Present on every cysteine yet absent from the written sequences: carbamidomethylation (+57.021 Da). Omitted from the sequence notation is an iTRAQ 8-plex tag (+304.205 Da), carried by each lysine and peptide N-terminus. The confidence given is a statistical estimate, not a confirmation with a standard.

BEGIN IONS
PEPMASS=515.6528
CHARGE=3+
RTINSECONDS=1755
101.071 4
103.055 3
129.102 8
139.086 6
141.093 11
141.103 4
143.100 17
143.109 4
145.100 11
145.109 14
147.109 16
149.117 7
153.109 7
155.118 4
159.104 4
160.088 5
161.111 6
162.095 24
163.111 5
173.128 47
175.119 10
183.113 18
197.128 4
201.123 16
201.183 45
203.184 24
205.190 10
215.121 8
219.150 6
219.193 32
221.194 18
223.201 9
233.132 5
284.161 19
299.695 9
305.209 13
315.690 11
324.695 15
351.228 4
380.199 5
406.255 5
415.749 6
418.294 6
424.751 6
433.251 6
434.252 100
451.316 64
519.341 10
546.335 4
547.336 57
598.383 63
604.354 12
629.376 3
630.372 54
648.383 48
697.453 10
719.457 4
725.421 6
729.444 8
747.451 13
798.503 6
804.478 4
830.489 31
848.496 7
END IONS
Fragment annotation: int TV-CO (173.128); int TV-H2O (183.113); int TV (201.123); y2 2+ (299.695); whole tag (305.209); a1 (406.255); b1 (434.252); y1 (451.316); a2 (519.341); b2 (547.336); y2 (598.383); b3-H2O (630.372); b3 (648.383); y3 (697.453); a4 (719.457); b4-H2O (729.444); b4 (747.451); y4 (798.503); b5-H2O (830.489); b5 (848.496)
Call: EITVTVFK
P(correct): 0.99
Mods: only the fixed ones | Molecular formula: C58[13C]14H121N15[15N]2O19 | Calculated monoisotopic mass: 1543.9435 Da | Matched intensity: 57% | Cleavages seen: 7 of 7 | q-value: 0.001 | Protein: Aconitate hydratase B (MAE_61240, B0JK92) | Organism: Microcystis aeruginosa | Measured neutral mass: 1543.937 Da | Residues the ladder does not order: none

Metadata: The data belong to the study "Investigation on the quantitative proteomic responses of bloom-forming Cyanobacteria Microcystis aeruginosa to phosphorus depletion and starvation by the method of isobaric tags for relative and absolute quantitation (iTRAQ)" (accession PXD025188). The sample analysed here came from Microcystis aeruginosa. Recorded for this sample: strain: FACHB-905; material: cells; medium: BG-11 with varied phosphorus; time: 7 days; mixed conditions: phosphorus 5.4 mg/L (2 replicates), 0.054 mg/L (3 replicates), 0 mg/L (3 replicates); fraction: SCX fraction 6. The peptides result from digestion with trypsin. For these measurements the instrument was Q Exactive HF and fragmentation was done by HCD.